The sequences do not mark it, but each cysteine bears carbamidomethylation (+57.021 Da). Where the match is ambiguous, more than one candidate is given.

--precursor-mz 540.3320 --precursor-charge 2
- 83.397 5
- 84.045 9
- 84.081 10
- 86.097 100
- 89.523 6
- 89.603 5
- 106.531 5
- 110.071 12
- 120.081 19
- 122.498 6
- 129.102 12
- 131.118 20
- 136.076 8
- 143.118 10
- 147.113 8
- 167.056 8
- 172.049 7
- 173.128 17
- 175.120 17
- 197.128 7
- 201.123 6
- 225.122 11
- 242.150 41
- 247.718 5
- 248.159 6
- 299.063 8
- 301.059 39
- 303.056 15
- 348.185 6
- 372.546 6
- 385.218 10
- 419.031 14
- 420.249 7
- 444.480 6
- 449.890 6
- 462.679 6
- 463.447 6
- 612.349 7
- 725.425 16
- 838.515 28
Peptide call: LQILNIHTK
Chance of being right: 99%
Alternatives: n/a
Modified residues: none
Molecular formula: C49H86N14O13
Precursor mass error: -0.4 ppm
Matched intensity: 50%
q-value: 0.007
Residues whose order the peaks leave open: L1-Q2, N5-I6
Assignments: Q-NH3 immonium at 84.045; K-NH3 immonium at 84.081; L/I immonium at 86.097; H immonium at 110.071; y1-H2O at 129.102; y1 at 147.113; b2-NH3 at 225.122; b2 at 242.150; y2 at 248.159; y3 at 385.218; y5 at 612.349; y6 at 725.425; y7 at 838.515

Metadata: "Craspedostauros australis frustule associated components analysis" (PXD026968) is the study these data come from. This one is from Craspedostauros australis. Recorded for this sample: material: frustule (cell wall) extract. Cleavage enzyme: trypsin. MS/MS acquired on Q Exactive HF.